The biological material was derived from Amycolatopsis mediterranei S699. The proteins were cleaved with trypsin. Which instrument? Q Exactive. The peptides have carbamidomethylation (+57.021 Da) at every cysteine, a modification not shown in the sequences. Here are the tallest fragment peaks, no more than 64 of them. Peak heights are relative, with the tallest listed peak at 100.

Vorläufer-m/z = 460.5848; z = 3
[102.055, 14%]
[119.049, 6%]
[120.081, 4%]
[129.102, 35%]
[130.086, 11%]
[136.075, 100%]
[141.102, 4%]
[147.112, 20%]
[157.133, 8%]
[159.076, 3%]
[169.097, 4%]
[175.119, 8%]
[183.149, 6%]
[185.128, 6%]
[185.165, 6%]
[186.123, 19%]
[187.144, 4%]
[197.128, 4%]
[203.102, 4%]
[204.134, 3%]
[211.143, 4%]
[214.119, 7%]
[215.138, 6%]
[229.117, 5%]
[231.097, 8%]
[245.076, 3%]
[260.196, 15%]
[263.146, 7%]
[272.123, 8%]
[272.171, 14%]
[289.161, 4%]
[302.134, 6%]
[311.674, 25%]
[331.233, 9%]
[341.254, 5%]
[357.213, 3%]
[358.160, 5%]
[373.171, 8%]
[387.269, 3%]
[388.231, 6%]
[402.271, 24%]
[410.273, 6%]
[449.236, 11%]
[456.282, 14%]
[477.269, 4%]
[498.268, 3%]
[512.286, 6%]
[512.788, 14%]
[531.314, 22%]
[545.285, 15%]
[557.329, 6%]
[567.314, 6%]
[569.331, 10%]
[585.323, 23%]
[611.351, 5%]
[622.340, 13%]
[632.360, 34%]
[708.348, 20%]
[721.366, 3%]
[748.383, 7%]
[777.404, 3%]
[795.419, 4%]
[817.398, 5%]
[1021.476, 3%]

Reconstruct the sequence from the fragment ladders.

The precursor has m/z 460.5848 and charge 3+, which gives a neutral mass of 1378.733 Da.

y fragments, read from the C-terminus, starting with one water and one proton (19.018):
y1 147.112: +128.094 = K
y2 260.196: +113.084 = L/I
y3 331.233: +71.037 = A
y4 402.271: +71.038 = A
y5 531.314: +129.043 = E
y6 632.360: +101.046 = T
y7 795.419: +163.059 = Y
Spacing between the final y ion and MH+: 584.32 = a gap (residues unknown)

Reading the b ions from the N-terminus, with a proton (1.007) as the start:
b? 341.254: +340.247 = a gap (residues unknown)
b? 456.282: +115.028 = D
b? 585.323: +129.041 = E
b? 748.383: +163.060 = Y

Putting the steps together: [gap 340.247]DEYTEAALK. This is not a full sequence. Each L may be isoleucine.

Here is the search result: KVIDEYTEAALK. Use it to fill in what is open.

KVI accounts for the 340.247 gap (calc. 340.247).
Whole peptide: calculated 1378.734 Da, measured 1378.733.

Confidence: very strong, 99%
Identified fragments:
136.075 immonium Y
129.102 y1-H2O
632.360 y6
402.271 y4
585.323 b5
531.314 y5
147.112 y1
260.196 y2
102.055 immonium E
456.282 b4
130.086 y1-NH3
331.233 y3
272.123 internal EAA
373.171 internal TEAA
157.133 internal AL-CO
231.097 internal TE
748.383 b6
567.314 b5-H2O
302.134 internal TEA
557.329 a5
185.128 internal AL
358.160 internal IDE
229.117 internal ID
341.254 b3
203.102 internal TE-CO
211.143 b2-NH3
795.419 y7
245.076 internal DE
1021.476 y9-H2O